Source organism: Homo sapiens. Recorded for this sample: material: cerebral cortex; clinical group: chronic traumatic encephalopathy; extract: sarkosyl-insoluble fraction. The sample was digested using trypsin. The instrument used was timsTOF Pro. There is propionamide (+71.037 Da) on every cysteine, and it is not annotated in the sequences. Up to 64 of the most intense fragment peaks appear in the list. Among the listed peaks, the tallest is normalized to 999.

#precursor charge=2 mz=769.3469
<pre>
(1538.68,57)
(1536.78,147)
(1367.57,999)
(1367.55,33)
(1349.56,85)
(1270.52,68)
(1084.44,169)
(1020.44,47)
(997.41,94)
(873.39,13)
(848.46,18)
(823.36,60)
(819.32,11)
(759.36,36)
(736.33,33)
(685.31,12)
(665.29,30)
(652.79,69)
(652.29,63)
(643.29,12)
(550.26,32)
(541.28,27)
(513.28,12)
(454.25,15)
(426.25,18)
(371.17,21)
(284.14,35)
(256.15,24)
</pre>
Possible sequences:
1. GLPWSCSADEVM(ox)R [firm]
Cleavages seen: 8 of 12
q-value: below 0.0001
Protein's organism: Homo sapiens
Observed mass: 1536.679 Da
Order not fixed by the main ion series: G1-L2, E10-R13
Matched peaks:
550.26  y4
665.29  y5
736.33  y6
823.36  y7
997.41  y8
1084.44  y9
1270.52  y10
1367.57  y11
454.25  b4
541.28  b5
873.39  b8
759.36  y7-CH4SO
1020.44  y9-CH4SO
1349.56  y11-H2O
426.25  a4
256.15  int. PW-CO
284.14  int. PW
371.17  int. PWS